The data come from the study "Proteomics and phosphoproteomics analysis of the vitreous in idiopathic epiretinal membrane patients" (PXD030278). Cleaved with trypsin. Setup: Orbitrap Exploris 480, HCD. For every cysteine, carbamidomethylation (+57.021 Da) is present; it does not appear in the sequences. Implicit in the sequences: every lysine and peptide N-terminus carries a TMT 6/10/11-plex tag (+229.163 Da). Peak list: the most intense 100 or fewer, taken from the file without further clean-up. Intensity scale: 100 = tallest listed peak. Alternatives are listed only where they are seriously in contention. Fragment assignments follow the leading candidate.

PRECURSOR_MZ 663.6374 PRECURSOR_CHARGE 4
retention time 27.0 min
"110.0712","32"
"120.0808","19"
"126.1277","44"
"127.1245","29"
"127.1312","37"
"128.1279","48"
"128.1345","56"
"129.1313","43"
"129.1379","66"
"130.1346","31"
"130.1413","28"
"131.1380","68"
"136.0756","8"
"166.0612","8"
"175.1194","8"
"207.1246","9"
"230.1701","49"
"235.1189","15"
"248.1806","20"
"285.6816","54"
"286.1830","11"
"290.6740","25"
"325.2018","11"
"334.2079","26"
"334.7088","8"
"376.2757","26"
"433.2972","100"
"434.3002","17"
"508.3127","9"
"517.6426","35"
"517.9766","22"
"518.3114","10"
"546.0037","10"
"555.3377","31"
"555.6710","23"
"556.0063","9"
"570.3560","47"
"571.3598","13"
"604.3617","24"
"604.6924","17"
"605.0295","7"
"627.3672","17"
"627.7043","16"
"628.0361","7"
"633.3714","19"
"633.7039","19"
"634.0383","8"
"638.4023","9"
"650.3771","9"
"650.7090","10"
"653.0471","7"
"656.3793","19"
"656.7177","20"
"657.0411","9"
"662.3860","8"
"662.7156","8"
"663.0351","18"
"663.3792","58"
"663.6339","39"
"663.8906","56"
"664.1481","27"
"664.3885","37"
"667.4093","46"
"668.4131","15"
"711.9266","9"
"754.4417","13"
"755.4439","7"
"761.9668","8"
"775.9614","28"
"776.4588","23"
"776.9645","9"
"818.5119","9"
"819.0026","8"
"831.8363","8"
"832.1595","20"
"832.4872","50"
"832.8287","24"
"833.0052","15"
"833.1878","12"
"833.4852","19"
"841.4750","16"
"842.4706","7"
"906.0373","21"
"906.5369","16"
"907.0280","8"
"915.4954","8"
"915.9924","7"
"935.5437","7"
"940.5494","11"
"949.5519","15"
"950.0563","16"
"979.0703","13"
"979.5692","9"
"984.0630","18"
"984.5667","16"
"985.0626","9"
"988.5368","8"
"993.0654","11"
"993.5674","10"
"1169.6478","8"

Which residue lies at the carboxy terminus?
Lysine [K].

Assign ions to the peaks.
110.0712: imm H; 120.0808: imm F; 126.1277: reporter ion; 127.1245: reporter ion; 127.1312: reporter ion; 128.1279: reporter ion; 128.1345: reporter ion; 129.1313: reporter ion; 129.1379: reporter ion; 130.1346: reporter ion; 130.1413: reporter ion; 131.1380: reporter ion; 207.1246: internal PH-CO; 230.1701: tag ion; 235.1189: internal PH; 285.6816: y3²⁺; 286.1830: y3²⁺ isotope; 334.2079: y4²⁺; 334.7088: y4²⁺ isotope; 376.2757: y1; 433.2972: y2; 434.3002: y2 isotope; 517.6426: b7³⁺; 517.9766: b7³⁺ isotope; 518.3114: b7³⁺ 2nd isotope; 555.3377: b8³⁺; 555.6710: b8³⁺ isotope; 556.0063: b8³⁺ 2nd isotope; 570.3560: y3; 571.3598: y3 isotope; 604.3617: b9³⁺; 604.6924: b9³⁺ isotope; 605.0295: b9³⁺ 2nd isotope; 633.3714: b10³⁺; 633.7039: b10³⁺ isotope; 634.0383: b10³⁺ 2nd isotope; 638.4023: b5²⁺; 650.3771: y4-NH3; 663.6339: prec⁴⁺; 663.8906: prec⁴⁺ isotope; 667.4093: y4; 668.4131: y4 isotope; 711.9266: b6²⁺; 754.4417: y5; 755.4439: y5 isotope; 775.9614: b7²⁺; 776.4588: b7²⁺ isotope; 776.9645: b7²⁺ 2nd isotope; 841.4750: y6; 906.0373: b9²⁺; 906.5369: b9²⁺ isotope; 940.5494: b10-H2O²⁺; 949.5519: b10²⁺; 950.0563: b10²⁺ isotope; 984.0630: b11-H2O²⁺; 984.5667: b11-H2O²⁺ isotope; 985.0626: b11-H2O²⁺ 2nd isotope; 988.5368: y7; 993.0654: b11²⁺; 993.5674: b11²⁺ isotope

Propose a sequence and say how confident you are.
1. DKSKEFQLFSSPHGK (confident)

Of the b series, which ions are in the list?
b5, b6, b7, b8, b9, b10 and b11.

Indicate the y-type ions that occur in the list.
y1, y2, y3, y4, y5, y6 and y7.

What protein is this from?
Serotransferrin (TF, P02787), residues 296 to 310.

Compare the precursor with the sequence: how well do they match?
Theory gives m/z 663.6386; the error is then -1.9 ppm.